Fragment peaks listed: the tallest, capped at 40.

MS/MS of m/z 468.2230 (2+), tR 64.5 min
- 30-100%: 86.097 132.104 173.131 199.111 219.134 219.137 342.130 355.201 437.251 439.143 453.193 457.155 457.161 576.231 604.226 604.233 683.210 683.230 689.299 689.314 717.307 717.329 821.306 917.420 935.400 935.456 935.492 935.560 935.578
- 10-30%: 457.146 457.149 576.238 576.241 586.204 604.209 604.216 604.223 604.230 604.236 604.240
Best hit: PEDDFLSL (confident, 99%)
Modifications: none | Chemical formula: C42H62N8O16 | Monoisotopic mass: 934.4284 Da | Precursor mass error: +3.3 ppm | Share of listed intensity explained: 35% | Bonds covered: 5 of 7 | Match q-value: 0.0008 | Protein's organism: Homo sapiens | Precursor neutral mass: 934.431 Da
Fragment ions: 132.104 = y(1) +L; 219.134 = y(2) +S; 342.130 = b(3) +PED; 457.155 = b(4) +D; 604.226 = b(5) +F; 717.307 = b(6) +L; 439.143 = b(4)-H2O; 199.111 = a(2); 576.231 = a(5); 689.314 = a(6); 86.097 = L/I immonium

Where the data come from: Sampled organism(s): Homo sapiens. Proteolytic digestion was not part of the sample preparation. The mass spectrometer was TripleTOF 5600.